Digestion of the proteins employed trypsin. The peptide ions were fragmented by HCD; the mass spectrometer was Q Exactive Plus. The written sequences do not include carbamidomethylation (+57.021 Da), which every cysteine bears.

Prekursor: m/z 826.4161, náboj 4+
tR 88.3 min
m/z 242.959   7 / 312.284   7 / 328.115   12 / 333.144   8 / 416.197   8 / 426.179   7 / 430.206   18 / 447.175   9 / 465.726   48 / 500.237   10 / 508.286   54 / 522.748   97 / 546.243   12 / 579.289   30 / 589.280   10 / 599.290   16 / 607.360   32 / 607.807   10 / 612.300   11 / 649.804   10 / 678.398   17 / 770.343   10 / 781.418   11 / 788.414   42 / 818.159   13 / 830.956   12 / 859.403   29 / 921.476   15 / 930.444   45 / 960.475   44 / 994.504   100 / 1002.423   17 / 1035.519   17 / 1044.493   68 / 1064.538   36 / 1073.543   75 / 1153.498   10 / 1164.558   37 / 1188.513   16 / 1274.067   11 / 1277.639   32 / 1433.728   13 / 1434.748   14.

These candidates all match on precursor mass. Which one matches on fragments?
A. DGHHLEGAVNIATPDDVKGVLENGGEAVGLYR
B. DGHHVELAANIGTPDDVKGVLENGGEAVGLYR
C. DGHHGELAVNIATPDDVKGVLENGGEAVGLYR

(B)

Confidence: very high
Peak annotations:
| m/z | ion |
|---|---|
| 994.504 | y19²⁺ |
| 522.748 | b10²⁺ |
| 1073.543 | y21²⁺ |
| 1044.493 | b10 |
| 508.286 | y4 |
| 465.726 | b9²⁺ |
| 930.444 | b9 |
| 1164.558 | y11 |
| 1064.538 | y21-H2O²⁺ |
| 607.360 | y5 |
| 1277.639 | y12 |
| 579.289 | b11²⁺ |
| 859.403 | b8 |
| 430.206 | b8²⁺ |
| 1035.519 | y10 |
| 678.398 | y6 |
| 599.290 | b12-NH3²⁺ |
| 921.476 | y9 |
| 1433.728 | y14 |
| 546.243 | b5 |
| 830.956 | y16²⁺ |
| 328.115 | internal-PDD |
| 612.300 | internal-PDDVKG |
| 781.418 | y15²⁺ |
| 770.343 | b7-H2O |
| 649.804 | b13-NH3²⁺ |
| 607.807 | b12²⁺ |
| 447.175 | b4 |